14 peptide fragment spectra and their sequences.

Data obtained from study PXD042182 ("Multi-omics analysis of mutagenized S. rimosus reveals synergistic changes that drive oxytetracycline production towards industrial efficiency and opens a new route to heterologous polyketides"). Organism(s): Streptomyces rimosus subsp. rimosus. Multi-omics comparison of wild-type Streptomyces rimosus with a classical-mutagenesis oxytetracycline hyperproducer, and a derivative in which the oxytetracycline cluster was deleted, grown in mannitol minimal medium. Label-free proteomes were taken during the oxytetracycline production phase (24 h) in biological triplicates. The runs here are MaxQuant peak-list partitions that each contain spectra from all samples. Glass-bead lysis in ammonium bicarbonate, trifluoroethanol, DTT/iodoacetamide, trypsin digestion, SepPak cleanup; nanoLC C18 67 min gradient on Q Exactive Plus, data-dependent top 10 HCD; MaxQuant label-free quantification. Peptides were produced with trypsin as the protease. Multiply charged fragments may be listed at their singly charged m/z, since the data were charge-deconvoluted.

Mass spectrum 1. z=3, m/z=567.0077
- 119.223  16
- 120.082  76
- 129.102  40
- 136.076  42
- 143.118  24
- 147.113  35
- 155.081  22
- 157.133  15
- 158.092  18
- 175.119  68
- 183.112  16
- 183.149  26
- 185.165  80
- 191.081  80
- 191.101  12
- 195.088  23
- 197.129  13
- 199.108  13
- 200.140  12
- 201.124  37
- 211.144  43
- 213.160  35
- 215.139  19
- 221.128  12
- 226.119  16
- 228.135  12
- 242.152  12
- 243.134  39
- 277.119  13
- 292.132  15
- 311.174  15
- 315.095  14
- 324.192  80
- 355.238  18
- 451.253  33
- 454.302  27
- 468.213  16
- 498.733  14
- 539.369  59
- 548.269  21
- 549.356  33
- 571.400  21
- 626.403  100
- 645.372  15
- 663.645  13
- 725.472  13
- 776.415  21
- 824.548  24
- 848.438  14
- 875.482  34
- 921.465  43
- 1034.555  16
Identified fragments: {"120.08": "F immonium", "158.09": "y1-NH3+", "175.12": "y1+", "355.24": "int. LLQ", "626.40": "y5+", "645.37": "b6+", "725.47": "y6+", "776.42": "b7+", "824.55": "y7+", "875.48": "b8+"}
Shortlist:
* KGLFAQMVVVPLLQR 90%

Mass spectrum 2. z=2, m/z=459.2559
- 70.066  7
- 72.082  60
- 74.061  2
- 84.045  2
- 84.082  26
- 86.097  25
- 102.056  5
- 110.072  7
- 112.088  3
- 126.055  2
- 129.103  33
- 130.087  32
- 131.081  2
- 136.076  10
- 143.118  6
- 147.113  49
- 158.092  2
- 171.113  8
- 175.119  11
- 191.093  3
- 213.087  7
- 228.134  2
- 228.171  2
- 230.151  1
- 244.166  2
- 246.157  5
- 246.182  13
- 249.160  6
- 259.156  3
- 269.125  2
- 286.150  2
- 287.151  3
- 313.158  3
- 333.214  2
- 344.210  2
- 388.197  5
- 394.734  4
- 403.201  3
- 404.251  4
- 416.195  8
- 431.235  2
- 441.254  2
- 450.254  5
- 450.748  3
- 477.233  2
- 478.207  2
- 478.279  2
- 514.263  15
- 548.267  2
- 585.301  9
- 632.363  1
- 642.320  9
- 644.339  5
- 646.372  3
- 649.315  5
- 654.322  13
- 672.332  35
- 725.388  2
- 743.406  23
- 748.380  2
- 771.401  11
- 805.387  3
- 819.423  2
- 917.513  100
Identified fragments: {"72.08": "V immonium", "84.05": "E-H2O immonium", "84.08": "K-NH3 immonium", "86.10": "L/I immonium", "102.06": "a1+", "112.09": "R-NH3 immonium", "129.10": "y1-H2O+", "130.09": "y1-NH3+", "147.11": "y1+", "228.17": "y2-H2O+", "246.18": "y2+", "269.13": "b2-NH3+", "286.15": "b2+", "333.21": "y3+", "394.73": "y7++", "404.25": "y4+", "450.25": "precursor-H2O++", "450.75": "precursor-NH3++", "514.26": "b4+", "585.30": "b5+", "632.36": "y6+", "644.34": "a6+", "654.32": "b6-H2O+", "672.33": "b6+", "743.41": "a7+", "771.40": "b7+", "917.51": "precursor+"}
Shortlist:
* ERIDASVK 99%

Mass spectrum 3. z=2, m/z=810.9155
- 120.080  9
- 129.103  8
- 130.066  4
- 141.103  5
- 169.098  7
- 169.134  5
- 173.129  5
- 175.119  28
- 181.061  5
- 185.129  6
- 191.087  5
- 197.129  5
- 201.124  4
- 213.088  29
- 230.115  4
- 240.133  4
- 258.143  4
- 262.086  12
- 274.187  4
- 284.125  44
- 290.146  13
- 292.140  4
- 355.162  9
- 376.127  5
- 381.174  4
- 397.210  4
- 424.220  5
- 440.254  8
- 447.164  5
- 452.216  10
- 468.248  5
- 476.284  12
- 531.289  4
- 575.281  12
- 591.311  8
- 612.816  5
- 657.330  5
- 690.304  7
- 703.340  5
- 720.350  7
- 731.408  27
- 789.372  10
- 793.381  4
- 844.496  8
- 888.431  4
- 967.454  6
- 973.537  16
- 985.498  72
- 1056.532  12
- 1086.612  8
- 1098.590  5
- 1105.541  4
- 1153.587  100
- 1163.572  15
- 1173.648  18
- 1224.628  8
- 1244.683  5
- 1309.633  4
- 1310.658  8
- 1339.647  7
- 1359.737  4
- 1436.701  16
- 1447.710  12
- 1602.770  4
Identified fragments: {"141.10": "int. AP-CO", "169.10": "int. AP", "169.13": "int. PV-CO", "175.12": "y1+", "185.13": "b2+", "197.13": "int. PV", "213.09": "int. PD", "240.13": "int. APA", "284.13": "int. APD", "290.15": "y2+", "355.16": "int. APDA", "381.17": "int. PDAP", "397.21": "b4+", "440.25": "a5+", "452.22": "int. PDAPA", "468.25": "b5+", "575.28": "y5+", "612.82": "y12++", "690.30": "y6+", "789.37": "y7+", "888.43": "y8+", "985.50": "y9+", "1056.53": "y10+", "1153.59": "y11+", "1224.63": "y12+", "1339.65": "y13+", "1436.70": "y14+"}
Shortlist:
* LAPDAPAPVVDVADDR 99%

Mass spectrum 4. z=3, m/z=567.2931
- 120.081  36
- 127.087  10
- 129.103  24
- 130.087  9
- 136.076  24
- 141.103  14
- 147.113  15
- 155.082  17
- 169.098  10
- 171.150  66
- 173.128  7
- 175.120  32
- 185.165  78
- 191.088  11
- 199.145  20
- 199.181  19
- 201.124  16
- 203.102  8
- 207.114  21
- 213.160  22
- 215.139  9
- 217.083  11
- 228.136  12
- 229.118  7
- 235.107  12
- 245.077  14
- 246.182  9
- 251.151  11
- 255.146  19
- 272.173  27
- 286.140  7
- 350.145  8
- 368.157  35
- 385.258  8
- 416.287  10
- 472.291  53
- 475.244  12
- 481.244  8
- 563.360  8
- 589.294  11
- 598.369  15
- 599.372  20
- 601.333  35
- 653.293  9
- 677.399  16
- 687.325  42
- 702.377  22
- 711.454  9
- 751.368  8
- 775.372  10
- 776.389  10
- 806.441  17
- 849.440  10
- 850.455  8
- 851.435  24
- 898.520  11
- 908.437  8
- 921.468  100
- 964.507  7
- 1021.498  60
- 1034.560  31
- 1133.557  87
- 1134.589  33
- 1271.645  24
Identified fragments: {"120.08": "F immonium", "171.15": "a2+", "175.12": "y1+", "199.15": "b2+", "228.14": "y4-NH3++", "255.15": "y2-NH3+", "272.17": "y2+", "286.14": "int. LGD", "350.15": "int. TEH-H2O", "368.16": "int. TEH", "385.26": "y3+", "472.29": "y4+", "481.24": "int. TEHL", "601.33": "y5+", "702.38": "y6+", "751.37": "y13++", "851.44": "b8+", "1021.50": "y9+", "1134.59": "y10+", "1271.65": "y11+"}
Shortlist:
* VVTEHLGDFTESLPR 99%

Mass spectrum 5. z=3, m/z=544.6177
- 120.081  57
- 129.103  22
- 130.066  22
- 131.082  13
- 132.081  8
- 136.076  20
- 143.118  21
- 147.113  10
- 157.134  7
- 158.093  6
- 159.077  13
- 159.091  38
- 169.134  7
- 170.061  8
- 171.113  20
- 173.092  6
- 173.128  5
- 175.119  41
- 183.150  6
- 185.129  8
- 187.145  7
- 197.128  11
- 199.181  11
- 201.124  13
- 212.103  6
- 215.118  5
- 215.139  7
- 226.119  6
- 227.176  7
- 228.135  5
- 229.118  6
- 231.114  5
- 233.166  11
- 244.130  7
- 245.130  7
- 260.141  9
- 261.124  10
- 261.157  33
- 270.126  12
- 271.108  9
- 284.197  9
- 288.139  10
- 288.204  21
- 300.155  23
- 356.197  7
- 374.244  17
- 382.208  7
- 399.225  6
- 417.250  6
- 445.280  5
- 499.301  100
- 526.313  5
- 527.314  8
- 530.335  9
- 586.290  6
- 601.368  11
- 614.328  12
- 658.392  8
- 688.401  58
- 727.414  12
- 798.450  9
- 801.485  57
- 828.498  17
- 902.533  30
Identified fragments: {"120.08": "F immonium", "131.08": "a2+", "158.09": "y1-NH3+", "159.08": "b2+", "175.12": "y1+", "288.20": "y2+", "300.16": "int. ALD", "499.30": "y4+", "586.29": "b6+", "614.33": "y5+", "727.41": "y6+", "798.45": "y7+"}
Shortlist:
* SAEQGIFTALDPNIR 99%

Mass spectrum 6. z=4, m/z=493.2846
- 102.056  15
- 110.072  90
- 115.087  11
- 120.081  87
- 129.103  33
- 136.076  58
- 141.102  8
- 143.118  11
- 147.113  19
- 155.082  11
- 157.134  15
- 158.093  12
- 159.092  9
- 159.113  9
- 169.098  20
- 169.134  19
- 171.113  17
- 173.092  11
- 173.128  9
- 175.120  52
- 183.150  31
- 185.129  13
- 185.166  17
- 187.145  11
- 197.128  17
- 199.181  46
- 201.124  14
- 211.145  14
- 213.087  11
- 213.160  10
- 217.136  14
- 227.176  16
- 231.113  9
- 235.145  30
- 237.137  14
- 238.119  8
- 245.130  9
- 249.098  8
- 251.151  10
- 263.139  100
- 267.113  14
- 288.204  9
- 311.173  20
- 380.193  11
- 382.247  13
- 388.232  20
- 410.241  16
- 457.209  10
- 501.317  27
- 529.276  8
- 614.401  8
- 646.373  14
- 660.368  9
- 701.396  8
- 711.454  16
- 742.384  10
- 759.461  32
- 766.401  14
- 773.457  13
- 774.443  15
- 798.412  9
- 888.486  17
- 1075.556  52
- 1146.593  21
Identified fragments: {"110.07": "H immonium", "158.09": "y1-NH3+", "175.12": "y1+", "237.14": "b2+", "388.23": "y4+", "501.32": "y5+", "529.28": "b10-H2O++", "614.40": "y6+", "711.45": "y7+", "1075.56": "b10+", "1146.59": "b11+"}
Shortlist:
* VHVLHLSSSDALPLIAAAR 90%

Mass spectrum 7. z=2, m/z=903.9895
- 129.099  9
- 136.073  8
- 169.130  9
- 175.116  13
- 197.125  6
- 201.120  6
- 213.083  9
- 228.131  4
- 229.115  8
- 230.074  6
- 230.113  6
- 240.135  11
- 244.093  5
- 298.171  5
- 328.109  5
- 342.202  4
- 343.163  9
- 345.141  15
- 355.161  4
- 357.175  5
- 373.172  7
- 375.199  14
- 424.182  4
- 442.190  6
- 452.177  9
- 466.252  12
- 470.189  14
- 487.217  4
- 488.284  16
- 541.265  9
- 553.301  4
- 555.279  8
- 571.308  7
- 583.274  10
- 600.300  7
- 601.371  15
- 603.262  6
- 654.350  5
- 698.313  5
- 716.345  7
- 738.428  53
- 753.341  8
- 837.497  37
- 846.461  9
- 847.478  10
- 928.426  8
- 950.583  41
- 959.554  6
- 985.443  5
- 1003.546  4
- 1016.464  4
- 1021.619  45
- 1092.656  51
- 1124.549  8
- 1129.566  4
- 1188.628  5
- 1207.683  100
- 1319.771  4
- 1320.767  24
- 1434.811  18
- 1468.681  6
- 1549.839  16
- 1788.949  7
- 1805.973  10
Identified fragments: {"240.14": "b3-H2O+", "343.16": "int. IDN", "355.16": "b4-H2O+", "373.17": "b4+", "375.20": "y3+", "470.19": "b5-NH3+", "487.22": "b5+", "488.28": "y4+", "583.27": "b6-NH3+", "600.30": "b6+", "601.37": "y5+", "738.43": "y6+", "837.50": "y7+", "950.58": "y8+", "1021.62": "y9+", "1092.66": "y10+", "1207.68": "y11+", "1320.77": "y12+", "1434.81": "y13+", "1549.84": "y14+"}
Shortlist:
* GSIDNLDAALVHLLAER 99%

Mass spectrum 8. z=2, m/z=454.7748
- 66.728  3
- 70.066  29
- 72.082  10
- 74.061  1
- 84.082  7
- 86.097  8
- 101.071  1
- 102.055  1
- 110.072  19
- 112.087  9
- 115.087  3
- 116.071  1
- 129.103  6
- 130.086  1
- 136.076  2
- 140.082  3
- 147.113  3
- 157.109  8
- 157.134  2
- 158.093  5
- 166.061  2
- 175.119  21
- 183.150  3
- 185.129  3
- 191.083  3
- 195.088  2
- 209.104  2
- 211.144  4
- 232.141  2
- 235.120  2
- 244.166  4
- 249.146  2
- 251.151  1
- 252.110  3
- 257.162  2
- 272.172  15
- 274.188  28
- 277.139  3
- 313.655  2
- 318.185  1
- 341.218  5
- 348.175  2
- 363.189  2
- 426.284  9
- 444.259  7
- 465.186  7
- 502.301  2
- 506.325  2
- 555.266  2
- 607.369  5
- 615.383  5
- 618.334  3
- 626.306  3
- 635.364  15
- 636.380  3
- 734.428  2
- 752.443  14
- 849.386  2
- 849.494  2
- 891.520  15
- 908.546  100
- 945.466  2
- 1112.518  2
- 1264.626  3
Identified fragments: {"72.08": "V immonium", "86.10": "L/I immonium", "102.06": "E immonium", "110.07": "H immonium", "112.09": "R-NH3 immonium", "157.11": "y1-H2O+", "158.09": "y1-NH3+", "175.12": "y1+", "257.16": "y2-NH3+", "274.19": "y2+", "277.14": "b2-NH3+", "318.19": "b5++", "502.30": "y4+", "506.33": "b4+", "607.37": "a5+", "615.38": "y5+", "618.33": "b5-NH3+", "635.36": "b5+", "734.43": "b6+", "752.44": "y6+", "908.55": "precursor+"}
Shortlist:
* RHLVEVR 99%

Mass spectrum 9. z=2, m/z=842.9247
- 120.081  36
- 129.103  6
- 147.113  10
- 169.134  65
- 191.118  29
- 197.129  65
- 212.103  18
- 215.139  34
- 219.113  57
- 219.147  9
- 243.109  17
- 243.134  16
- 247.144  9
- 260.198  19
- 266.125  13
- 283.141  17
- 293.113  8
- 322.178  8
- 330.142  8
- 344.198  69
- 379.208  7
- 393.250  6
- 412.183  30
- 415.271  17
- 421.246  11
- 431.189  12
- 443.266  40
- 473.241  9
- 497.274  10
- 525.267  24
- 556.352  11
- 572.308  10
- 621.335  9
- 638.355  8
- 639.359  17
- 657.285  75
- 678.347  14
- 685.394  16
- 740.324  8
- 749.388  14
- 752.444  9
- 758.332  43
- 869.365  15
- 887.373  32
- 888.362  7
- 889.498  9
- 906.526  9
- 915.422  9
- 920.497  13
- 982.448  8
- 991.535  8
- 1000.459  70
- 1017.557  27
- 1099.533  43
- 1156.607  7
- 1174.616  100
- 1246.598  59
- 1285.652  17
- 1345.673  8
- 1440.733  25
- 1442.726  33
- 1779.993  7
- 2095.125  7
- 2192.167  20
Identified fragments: {"120.08": "F immonium", "215.14": "a2+", "243.11": "y2+", "243.13": "b2+", "322.18": "b3-H2O+", "330.14": "y3+", "344.20": "int. PVF", "421.25": "b4-H2O+", "431.19": "y4+", "443.27": "int. PVFV", "556.35": "int. PVFVL", "657.29": "y6+", "685.39": "b6+", "740.32": "y7-H2O+", "758.33": "y7+", "869.37": "y8-H2O+", "887.37": "y8+", "982.45": "y9-H2O+", "1000.46": "y9+", "1099.53": "y10+", "1246.60": "y11+", "1345.67": "y12+"}
Shortlist:
* EIPVFVLETPETSHS 99%

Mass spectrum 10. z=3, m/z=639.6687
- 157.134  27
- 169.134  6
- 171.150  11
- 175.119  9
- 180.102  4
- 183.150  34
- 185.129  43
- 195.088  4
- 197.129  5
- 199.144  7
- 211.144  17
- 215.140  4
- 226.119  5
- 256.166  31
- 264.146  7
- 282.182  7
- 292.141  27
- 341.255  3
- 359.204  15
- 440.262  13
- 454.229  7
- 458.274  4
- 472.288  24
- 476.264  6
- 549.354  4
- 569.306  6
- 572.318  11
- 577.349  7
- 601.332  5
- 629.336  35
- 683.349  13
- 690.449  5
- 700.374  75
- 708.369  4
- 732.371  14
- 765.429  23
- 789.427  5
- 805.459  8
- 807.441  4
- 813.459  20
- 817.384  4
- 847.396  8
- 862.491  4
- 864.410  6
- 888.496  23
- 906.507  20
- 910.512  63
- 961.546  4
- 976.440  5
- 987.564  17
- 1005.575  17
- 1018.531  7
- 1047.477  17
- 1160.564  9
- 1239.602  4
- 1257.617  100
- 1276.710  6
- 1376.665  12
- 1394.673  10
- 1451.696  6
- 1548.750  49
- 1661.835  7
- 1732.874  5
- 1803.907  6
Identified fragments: {"157.13": "a2+", "175.12": "y1+", "183.15": "int. LP-CO", "185.13": "b2+", "195.09": "int. GH", "211.14": "int. LP", "256.17": "b3+", "282.18": "int. ALP", "292.14": "int. PGH", "472.29": "y4+", "601.33": "y5+", "732.37": "y6+", "847.40": "y7+", "976.44": "y8+", "1047.48": "y9+", "1160.56": "y10+", "1239.60": "y11-H2O+", "1257.62": "y11+", "1376.67": "y12-H2O+", "1394.67": "y12+", "1451.70": "y13+", "1548.75": "y14+", "1661.84": "y15+", "1732.87": "y16+", "1803.91": "y17+"}
Shortlist:
* LAALPGHPLAEDMEPISR 98%

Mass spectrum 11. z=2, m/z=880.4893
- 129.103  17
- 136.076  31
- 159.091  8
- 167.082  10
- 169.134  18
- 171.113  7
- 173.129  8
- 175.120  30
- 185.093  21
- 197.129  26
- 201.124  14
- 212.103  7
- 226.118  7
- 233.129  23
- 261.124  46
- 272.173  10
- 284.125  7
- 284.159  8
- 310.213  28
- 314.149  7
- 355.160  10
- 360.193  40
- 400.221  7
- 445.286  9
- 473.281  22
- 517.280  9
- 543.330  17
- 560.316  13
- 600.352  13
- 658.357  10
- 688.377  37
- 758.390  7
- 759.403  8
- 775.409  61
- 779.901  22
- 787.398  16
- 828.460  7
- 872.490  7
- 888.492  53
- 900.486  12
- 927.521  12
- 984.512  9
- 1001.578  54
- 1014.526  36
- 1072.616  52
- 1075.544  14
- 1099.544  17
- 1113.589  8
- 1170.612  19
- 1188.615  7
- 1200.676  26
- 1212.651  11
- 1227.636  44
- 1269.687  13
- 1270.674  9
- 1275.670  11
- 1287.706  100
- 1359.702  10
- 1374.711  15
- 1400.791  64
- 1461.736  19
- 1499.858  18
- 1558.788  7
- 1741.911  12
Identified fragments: {"136.08": "Y immonium", "169.13": "int. PV-CO", "173.13": "int. LS-CO", "175.12": "y1+", "197.13": "int. PV", "201.12": "int. LS", "233.13": "a2+", "261.12": "b2+", "310.21": "int. PVL", "360.19": "b3+", "400.22": "int. LSQA", "445.29": "a4+", "473.28": "b4+", "560.32": "b5+", "688.38": "b6+", "758.39": "y8-NH3+", "759.40": "b7+", "775.41": "y8+", "872.49": "b8+", "888.49": "y9+", "1001.58": "y10+", "1072.62": "b10+", "1200.68": "b12+", "1269.69": "b13-H2O+", "1270.67": "b13-NH3+", "1287.71": "b13+", "1400.79": "y14+", "1499.86": "y15+"}
Shortlist:
* YPVLSQALLSGASGQLR 99%

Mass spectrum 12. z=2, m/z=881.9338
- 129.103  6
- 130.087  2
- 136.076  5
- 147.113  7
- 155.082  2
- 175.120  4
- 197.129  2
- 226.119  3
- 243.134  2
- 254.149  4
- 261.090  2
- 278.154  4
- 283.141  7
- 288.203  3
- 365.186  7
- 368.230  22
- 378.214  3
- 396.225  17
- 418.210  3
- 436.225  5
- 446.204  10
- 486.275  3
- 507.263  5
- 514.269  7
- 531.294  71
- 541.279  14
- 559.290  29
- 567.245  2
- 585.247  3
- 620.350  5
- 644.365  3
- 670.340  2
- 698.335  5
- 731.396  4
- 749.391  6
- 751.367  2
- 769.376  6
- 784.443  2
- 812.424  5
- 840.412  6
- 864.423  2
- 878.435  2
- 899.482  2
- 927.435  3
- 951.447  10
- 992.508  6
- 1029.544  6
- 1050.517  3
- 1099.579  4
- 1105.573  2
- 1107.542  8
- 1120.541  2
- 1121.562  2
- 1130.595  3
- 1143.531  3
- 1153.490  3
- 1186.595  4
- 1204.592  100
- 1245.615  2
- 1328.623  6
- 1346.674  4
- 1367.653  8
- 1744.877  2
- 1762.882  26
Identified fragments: {"175.12": "y1+", "288.20": "y2+", "514.27": "y4-H2O+", "1029.54": "y9+", "1130.60": "y10+", "1245.62": "y11+", "1346.67": "y12+"}
Shortlist:
* ESTVTDTPMLGVEDLR 90%

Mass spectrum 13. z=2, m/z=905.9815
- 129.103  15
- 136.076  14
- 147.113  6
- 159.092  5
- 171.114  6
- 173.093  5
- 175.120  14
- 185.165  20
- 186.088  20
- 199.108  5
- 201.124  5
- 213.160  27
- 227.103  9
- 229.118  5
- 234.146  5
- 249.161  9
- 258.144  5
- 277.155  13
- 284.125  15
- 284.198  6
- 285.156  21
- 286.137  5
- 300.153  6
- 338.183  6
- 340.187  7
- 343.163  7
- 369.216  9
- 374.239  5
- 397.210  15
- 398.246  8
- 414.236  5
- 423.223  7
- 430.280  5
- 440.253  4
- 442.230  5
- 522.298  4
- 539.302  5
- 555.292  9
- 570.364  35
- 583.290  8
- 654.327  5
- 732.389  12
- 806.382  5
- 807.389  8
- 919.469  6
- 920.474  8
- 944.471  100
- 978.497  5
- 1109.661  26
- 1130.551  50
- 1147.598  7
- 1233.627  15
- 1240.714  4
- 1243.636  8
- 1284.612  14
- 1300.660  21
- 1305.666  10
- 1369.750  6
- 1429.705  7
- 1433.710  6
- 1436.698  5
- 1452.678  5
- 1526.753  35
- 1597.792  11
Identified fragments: {"129.10": "y1-H2O+", "147.11": "y1+", "258.14": "a3+", "286.14": "b3+", "343.16": "b4+", "374.24": "y3+", "414.24": "a5+", "442.23": "b5+", "570.36": "y5+", "1109.66": "y10+", "1240.71": "y11+", "1369.75": "y12+"}
Shortlist:
* GDLGVEMPLETVPVVQK 90%
Probable second peptide in the scan: IVAPEGLWPDEEVVTR, 2+, precursor 905.47. Ions: y1+ 175.12, b2+ 213.16, b3+ 284.20, y6+ 732.39, y8+ 944.47, y9+ 1130.55, y10+ 1243.64, y11+ 1300.66, y12+ 1429.71, y13+ 1526.75, y14+ 1597.79

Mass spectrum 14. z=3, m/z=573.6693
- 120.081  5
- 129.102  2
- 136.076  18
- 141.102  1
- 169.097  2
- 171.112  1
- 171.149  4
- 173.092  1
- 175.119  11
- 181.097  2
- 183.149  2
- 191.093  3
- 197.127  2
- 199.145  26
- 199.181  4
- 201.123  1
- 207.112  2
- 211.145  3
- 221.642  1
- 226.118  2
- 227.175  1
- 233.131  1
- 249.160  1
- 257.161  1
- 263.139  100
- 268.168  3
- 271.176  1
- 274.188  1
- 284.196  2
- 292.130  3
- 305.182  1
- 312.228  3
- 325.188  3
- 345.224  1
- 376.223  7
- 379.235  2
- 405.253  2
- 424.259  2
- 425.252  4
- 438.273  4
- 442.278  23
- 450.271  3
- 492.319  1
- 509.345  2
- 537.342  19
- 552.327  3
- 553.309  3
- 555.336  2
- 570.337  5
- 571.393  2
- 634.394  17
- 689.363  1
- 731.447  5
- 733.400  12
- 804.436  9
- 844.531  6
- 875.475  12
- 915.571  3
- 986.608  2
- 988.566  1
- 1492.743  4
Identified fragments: {"136.08": "Y immonium", "141.10": "int. PA-CO", "169.10": "int. PA", "171.11": "int. AV", "171.15": "int. VV-CO", "175.12": "y1+", "183.15": "a2+", "197.13": "int. VP", "199.15": "int. VV", "211.15": "b2+", "221.64": "y4++", "226.12": "int. PQ", "257.16": "y2-NH3+", "268.17": "int. PAV", "274.19": "y2+", "292.13": "int. YQ", "325.19": "int. PQV", "345.22": "y3+", "379.24": "int. PPLA", "424.26": "int. PQVV", "425.25": "y4-NH3+", "438.27": "b4+", "442.28": "y4+", "450.27": "int. PPLAA", "509.35": "a5+", "537.34": "b5+", "553.31": "y5-NH3+", "570.34": "y5+", "634.39": "b6+", "731.45": "b7+", "733.40": "y6+", "804.44": "y7+", "844.53": "b8+", "875.48": "y8+", "915.57": "b9+", "986.61": "b10+", "988.57": "y9+"}
Shortlist:
* LPQVVPPLAAYQPAVR 99%